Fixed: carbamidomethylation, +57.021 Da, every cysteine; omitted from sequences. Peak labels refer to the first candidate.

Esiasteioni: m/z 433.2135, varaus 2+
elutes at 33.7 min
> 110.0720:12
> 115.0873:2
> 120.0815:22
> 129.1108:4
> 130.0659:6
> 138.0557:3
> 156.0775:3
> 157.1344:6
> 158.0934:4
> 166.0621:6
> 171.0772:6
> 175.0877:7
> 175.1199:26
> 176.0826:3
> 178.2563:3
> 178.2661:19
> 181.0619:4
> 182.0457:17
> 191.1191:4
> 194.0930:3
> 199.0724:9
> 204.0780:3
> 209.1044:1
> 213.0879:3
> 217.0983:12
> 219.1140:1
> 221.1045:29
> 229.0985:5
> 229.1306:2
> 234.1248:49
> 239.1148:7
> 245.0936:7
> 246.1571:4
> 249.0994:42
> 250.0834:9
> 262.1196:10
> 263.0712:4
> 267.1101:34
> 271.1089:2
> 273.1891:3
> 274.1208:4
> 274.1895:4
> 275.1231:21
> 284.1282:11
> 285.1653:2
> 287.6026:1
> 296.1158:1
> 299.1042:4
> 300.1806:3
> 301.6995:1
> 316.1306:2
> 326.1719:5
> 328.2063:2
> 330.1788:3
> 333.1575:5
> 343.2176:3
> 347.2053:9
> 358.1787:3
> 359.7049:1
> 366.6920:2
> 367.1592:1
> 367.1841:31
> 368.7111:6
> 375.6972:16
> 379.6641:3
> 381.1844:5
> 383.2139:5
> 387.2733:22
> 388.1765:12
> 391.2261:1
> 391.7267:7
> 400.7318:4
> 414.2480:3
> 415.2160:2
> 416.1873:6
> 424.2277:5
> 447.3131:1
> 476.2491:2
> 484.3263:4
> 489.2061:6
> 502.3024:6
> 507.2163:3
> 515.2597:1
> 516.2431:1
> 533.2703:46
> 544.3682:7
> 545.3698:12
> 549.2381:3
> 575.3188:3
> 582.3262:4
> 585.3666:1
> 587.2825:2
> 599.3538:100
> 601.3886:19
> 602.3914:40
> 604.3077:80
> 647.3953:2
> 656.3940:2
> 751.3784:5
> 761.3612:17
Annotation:
ion	m/z
imm F	120.0815
y1-17	158.0934
y1	175.1199
y2-17	229.1306
a2	234.1248
b2-17	245.0936
y2	246.1571
b2	262.1196
b3-17	316.1306
y3-17	330.1788
b3	333.1575
y3	347.2053
y7-18^2	367.1841
y4	476.2491
y5-18	515.2597
y5-17	516.2431
y5	533.2703
y6-17	587.2825
y6	604.3077
y7	751.3784
Likeliest peptide: NFAGETAR (confidence 0.99)
Mods: none | Chemical formula: C36H56N12O13 | Monoisotopic mass: 864.4090 Da | Precursor error: +4.0 ppm | Explained intensity: 32% | Bonds covered: 7 of 7 | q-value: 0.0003 | Source protein: Maltooligosyl trehalose synthase protein (RHE_PE00008, Q2K002) | Order taken from the database: none

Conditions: Species: Rhizobium etli CFN 42. Sample conditions: strain: CFN42; material: bacteroids from root nodules; setting: symbiosis with Phaseolus vulgaris; time: 18 days post-inoculation. Protease: trypsin. Instrument: LTQ, HCD.